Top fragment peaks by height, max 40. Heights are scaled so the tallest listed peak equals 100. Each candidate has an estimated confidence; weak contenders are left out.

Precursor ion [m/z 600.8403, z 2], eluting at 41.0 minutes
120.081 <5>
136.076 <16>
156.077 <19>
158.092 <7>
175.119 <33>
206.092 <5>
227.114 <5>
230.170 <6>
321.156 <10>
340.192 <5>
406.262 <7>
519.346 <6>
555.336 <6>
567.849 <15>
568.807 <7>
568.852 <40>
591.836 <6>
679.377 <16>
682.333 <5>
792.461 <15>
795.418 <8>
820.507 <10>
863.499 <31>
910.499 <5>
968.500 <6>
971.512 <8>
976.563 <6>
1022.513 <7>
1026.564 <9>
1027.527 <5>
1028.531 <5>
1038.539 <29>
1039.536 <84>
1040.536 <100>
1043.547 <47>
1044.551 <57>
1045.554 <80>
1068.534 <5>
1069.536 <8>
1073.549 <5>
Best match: [TMTpro]-TIC[Carbamidomethyl]LAYR (weak, 50%); or [TMTpro]-TIC[Carbamidomethyl]IAYR (weak, 50%)
Leucine and isoleucine cannot be told apart here.
Neutral mass: 1199.666 Da
Labelled peaks (best match): Y immonium at 136.076; y1-NH3 at 158.092; y1 at 175.119; y2-NH3 at 321.156; b1 at 406.262; b2 at 519.346; prec-H2O²⁺ at 591.836; b3 at 679.377; y5 at 682.333; b4 at 792.461; y6 at 795.418; b5 at 863.499; b6 at 1026.564

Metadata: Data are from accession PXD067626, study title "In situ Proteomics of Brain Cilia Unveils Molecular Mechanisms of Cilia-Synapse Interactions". Sample species: Mus musculus. For digestion, trypsin was used. Fragmentation | HCD.